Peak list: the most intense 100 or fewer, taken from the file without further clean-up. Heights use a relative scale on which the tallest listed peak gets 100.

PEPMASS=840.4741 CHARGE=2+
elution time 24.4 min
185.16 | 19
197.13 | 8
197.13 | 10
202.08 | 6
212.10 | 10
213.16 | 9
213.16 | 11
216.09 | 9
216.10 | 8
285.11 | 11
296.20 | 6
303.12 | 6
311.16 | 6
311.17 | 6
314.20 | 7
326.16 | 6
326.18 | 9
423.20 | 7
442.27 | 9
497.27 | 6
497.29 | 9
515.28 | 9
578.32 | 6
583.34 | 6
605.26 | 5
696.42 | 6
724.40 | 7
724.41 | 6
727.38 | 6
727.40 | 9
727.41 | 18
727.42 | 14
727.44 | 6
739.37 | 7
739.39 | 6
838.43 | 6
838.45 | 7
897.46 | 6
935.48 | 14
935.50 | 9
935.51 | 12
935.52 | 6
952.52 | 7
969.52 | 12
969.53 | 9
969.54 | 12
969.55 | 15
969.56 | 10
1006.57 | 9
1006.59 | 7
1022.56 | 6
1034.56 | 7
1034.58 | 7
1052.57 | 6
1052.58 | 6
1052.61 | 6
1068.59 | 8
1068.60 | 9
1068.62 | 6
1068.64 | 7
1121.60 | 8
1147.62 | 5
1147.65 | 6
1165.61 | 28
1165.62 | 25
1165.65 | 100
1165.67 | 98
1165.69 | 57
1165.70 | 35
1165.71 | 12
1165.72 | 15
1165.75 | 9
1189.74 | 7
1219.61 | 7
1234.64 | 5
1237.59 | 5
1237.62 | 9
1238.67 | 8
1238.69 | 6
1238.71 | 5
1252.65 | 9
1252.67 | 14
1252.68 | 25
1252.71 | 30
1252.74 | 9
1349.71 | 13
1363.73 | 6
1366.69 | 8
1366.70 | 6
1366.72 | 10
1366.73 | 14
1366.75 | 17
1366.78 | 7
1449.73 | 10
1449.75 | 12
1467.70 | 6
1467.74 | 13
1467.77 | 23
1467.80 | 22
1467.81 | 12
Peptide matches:
* VLTNSPVELREPNVL	high
PTMs: none
Elemental formula: C74H126N20O24
Theoretical neutral mass: 1678.9254 Da
Bonds covered: 9 of 14
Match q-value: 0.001
Protein match: HLA class II histocompatibility antigen, DR alpha chain (HLA-DRA, P01903)
Protein positions: 116-130
Neutral mass: 1678.934 Da
Fragment annotation: 1165.65 -> y10, 1252.68 -> y11, 1467.80 -> y13, 185.16 -> a2, 727.41 -> y6, 1366.73 -> y12, 1349.71 -> y12-NH3, 1449.75 -> b13, 969.54 -> y8, 285.11 -> TNS-H2O internal, 213.16 -> b2, 515.28 -> b5, 1068.60 -> y9, 442.27 -> y4, 1238.67 -> b11, 314.20 -> b3, 952.52 -> y8-NH3, 724.40 -> PVELRE internal, 311.17 -> PNV internal, 303.12 -> TNS internal, 583.34 -> y10 2+, 497.27 -> b5-H2O, 935.52 -> b9-H2O, 1147.65 -> y10-H2O, 296.20 -> b3-H2O, 1234.64 -> y11-H2O

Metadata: The sample was prepared from Homo sapiens. Conditions of this sample: run type: fraction series; strain: IHW09013; material: HLA-homozygous B lymphoblastoid cells; medium: RPMI with 15% fetal bovine serum and sodium pyruvate; extract: HLA-DQ-bound peptides (SPVL3 antibody affinity eluate); fraction: RP-HPLC fraction 22. There was no protease digestion in this experiment. For these measurements the instrument was TripleTOF 5600.